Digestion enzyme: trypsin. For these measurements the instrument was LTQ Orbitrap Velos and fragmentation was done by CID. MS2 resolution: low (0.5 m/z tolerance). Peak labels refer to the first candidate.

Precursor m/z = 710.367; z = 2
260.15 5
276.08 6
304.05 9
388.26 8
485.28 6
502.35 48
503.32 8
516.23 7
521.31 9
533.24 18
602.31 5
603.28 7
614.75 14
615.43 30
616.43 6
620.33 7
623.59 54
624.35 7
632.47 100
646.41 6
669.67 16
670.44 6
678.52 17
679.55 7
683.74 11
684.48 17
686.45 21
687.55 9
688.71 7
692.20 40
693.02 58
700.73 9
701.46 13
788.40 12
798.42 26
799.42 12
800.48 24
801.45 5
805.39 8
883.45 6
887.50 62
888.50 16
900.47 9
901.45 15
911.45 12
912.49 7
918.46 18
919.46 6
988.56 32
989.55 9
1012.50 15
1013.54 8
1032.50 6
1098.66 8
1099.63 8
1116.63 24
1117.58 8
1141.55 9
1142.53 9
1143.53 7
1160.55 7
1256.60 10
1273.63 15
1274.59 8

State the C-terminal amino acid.
Lysine (K)

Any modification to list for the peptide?
Yes. The peptide carries the following: oxidation on M3.

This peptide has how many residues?
Peptide length = 13 residues.

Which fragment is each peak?
260.15: y2 +LK, 388.26: y3 +Q, 502.35: y4 +N, 615.43: y5 +L, 686.45: y6 +A, 800.48: y7 +N, 887.50: y8 +S, 988.56: y9 +T, 1116.63: y10 +Q, 632.47: y11²⁺ +M[+15.9949], 304.05: b3 +GVM[+15.9949], 533.24: b5 +QT, 620.33: b6 +S, 805.39: b8 +NA, 918.46: b9 +L, 1032.50: b10 +N, 1160.55: b11 +Q, 1273.63: b12 +L, 485.28: y4-NH3, 1099.63: y10-NH3, 516.23: b5-NH3, 602.31: b6-H2O, 603.28: b6-NH3, 788.40: b8-NH3, 900.47: b9-H2O, 901.45: b9-NH3, 1142.53: b11-H2O, 1256.60: b12-NH3, 276.08: a3, 701.46: parent-H2O²⁺, 503.32: y4 M+1, 616.43: y5 M+1, 687.55: y6 M+1, 801.45: y7 M+1, 888.50: y8 M+1, 919.46: b9 M+1, 989.55: y9 M+1, 1117.58: y10 M+1, 1274.59: b12 M+1

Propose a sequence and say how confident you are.
GVM[+15.9949]QTSNALNQLK - 99%

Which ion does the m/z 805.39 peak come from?
You are looking at b8 at m/z 805.39, which corresponds to the first 8 residues (GVMQTSNA), charge 1+.

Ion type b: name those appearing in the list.
b3, b5, b6, b8, b9, b10, b11 and b12.